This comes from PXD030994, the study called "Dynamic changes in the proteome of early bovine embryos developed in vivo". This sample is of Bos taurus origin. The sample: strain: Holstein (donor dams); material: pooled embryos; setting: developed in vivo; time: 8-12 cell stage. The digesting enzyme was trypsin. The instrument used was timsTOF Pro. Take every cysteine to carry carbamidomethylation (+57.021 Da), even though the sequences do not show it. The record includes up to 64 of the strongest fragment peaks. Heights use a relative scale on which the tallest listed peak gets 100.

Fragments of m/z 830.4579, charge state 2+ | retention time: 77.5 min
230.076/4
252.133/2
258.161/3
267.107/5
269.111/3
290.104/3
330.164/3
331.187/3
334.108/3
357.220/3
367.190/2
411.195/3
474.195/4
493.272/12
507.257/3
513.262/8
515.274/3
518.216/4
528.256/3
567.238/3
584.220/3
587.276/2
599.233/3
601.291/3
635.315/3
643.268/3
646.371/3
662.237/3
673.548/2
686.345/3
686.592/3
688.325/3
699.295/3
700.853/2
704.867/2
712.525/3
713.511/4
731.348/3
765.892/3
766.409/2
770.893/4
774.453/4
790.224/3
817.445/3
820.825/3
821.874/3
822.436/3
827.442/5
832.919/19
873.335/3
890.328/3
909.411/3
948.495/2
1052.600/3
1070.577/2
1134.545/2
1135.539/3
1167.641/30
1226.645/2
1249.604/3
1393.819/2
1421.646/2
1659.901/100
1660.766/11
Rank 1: HELLPNLNDLVAVGR
Conf.: 0.90
PTMs: none | Mass error: -5.5 ppm | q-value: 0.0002 | Species: Bos taurus | Precursor neutral mass: 1658.901 Da
Fragment assignments: {"267.107": "b2", "493.272": "b4", "686.345": "b6-H2O", "817.445": "b7", "1052.600": "y10-H2O", "1070.577": "y10", "1167.641": "y11", "1393.819": "y13", "1659.901": "parent"}